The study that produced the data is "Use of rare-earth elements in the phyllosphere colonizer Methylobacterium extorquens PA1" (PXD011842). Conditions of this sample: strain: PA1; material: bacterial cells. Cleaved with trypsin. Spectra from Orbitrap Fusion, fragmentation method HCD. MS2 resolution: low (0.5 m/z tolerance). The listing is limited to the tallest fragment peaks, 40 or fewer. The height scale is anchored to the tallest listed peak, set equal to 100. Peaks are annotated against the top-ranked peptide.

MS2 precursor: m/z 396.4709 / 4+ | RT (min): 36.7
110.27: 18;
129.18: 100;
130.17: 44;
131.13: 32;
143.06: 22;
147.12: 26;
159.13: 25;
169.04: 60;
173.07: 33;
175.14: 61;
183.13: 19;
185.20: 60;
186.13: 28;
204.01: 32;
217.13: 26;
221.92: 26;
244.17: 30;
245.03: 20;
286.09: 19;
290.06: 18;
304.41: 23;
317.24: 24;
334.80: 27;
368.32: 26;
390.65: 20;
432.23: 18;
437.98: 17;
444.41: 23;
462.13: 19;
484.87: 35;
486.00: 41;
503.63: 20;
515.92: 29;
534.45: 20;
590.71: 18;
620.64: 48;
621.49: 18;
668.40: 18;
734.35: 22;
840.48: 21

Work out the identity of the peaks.
147.12: y1
204.01: y2
317.24: y3
159.13: y3^2
432.23: y4
668.40: y6
334.80: y6^2
840.48: y8
484.87: y9^2
534.45: y10^2
620.64: y12^2
129.18: y1-H2O
185.20: a2
110.27: imm(H)

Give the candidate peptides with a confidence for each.
VLMATVKGDVHDIGK
Assignment confidence: 0.99

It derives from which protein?
Methionine synthase (metH, A0AAX3WM97), residues 761 to 775 (other genes whose proteins hold it: 1).

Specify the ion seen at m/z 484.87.
For m/z 484.87, the assignment is y9^2: the last 9 residues (KGDVHDIGK), charge 2+.

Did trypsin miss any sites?
Yes: after K7 (1 in all).